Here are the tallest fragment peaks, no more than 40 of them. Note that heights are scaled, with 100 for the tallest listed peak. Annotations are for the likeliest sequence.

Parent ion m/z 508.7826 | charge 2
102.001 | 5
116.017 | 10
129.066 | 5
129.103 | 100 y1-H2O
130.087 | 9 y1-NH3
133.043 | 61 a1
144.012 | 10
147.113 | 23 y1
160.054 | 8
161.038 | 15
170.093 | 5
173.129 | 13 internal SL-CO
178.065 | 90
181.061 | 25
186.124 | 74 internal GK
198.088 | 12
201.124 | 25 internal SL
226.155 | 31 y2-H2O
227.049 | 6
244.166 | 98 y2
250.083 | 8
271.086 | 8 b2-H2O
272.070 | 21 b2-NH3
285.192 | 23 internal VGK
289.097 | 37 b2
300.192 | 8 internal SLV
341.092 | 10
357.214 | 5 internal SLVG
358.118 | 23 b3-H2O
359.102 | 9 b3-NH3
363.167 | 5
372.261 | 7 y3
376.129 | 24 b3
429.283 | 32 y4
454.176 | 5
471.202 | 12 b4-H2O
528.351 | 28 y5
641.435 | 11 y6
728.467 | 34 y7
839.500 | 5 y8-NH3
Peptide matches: {"C(cam)QSLVGKPK": "99%"}
Elemental formula: C43H77N13O13S; Monoisotopic mass: 1015.5485 Da; Precursor error: +2.2 ppm; Intensity explained: 77%; Protein's organism: Mus musculus; Measured neutral mass: 1015.551 Da; Residues the ladder does not order: C1-Q2

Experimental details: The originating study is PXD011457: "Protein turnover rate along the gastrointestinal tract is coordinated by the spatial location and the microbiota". Species sampled: Mus musculus. Recorded for this sample: fraction: SAX fraction pH 11. Proteins were digested with trypsin. Precursor fragmentation: HCD.